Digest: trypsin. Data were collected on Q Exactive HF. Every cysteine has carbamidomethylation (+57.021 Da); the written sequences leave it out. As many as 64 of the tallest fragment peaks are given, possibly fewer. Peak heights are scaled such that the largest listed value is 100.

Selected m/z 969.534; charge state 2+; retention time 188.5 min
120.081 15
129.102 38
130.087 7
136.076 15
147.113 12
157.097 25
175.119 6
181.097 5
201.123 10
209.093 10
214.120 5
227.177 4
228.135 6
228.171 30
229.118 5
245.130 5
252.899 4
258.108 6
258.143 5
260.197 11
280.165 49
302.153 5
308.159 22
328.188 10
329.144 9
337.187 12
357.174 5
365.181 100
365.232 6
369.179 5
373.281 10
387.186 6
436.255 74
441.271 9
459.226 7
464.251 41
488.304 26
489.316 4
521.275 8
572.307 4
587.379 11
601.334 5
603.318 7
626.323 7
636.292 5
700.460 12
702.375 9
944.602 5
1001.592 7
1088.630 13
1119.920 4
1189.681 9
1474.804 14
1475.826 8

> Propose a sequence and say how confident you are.
[-17.0265]-QPVGVGDLTSGLMLVDLLK
Estimated confidence: firm

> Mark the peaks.
129.102 y1-H2O | 130.087 y1-NH3 | 147.113 y1 | 157.097 int(VG) | 181.097 a2 | 201.123 int(DL-CO) | 209.093 b2 | 214.120 int(GVG) | 227.177 int(LL) | 229.118 int(DL) | 245.130 int(LM) | 258.143 int(SGL) | 260.197 y2 | 280.165 a3 | 302.153 int(GLM) | 308.159 b3 | 328.188 int(LVD) | 329.144 int(GVGD) | 337.187 a4 | 365.181 b4 | 373.281 y3 | 387.186 int(GDLT) | 436.255 a5 | 441.271 int(LVDL) | 459.226 int(MLVD) | 464.251 b5 | 488.304 y4 | 521.275 b6 | 587.379 y5 | 636.292 b7 | 700.460 y6 | 944.602 y8 | 1001.592 y9 | 1088.630 y10 | 1189.681 y11 | 1474.804 y14

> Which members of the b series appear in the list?
b2, b3, b4, b5, b6 and b7.

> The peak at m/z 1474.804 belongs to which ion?
The m/z 1474.804 peak is y14, meaning the last 14 residues (GDLTSGLMLVDLLK), charge 1+.